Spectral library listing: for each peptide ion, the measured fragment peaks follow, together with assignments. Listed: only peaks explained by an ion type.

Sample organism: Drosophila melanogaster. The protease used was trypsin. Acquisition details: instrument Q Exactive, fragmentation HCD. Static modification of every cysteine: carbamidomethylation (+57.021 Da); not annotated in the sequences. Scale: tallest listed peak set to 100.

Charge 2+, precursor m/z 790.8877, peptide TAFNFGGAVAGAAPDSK
(120.081; 100.0) = imm(F)
(129.102; 22.8) = y(1)-18
(130.086; 5.0) = y(1)-17
(143.117; 4.7) = internal AV-28
(145.097; 19.9) = a(2)
(147.112; 13.1) = y(1)
(155.082; 6.5) = b(2)-18
(169.097; 4.7) = internal AP
(171.112; 7.6) = internal AV
(173.092; 21.5) = b(2)
(185.092; 6.1) = internal PD-28
(200.103; 15.4) = internal AGA
(213.087; 9.7) = internal PD
(216.134; 7.1) = y(2)-18
(234.122; 9.5) = internal FN-28
(234.144; 38.7) = y(2)
(262.118; 24.7) = internal FN
(271.139; 4.8) = internal AGAA
(300.118; 8.6) = internal PDS
(320.160; 5.4) = b(3)
(333.155; 5.5) = internal AFN
(349.172; 6.7) = y(3)
(428.216; 11.0) = y(4)-18
(446.225; 62.7) = y(4)
(517.261; 19.4) = y(5)
(645.318; 14.4) = y(7)
(716.356; 13.9) = y(8)
(815.418; 5.1) = y(9)
(1000.504; 9.3) = y(12)
Confidence: high, 99%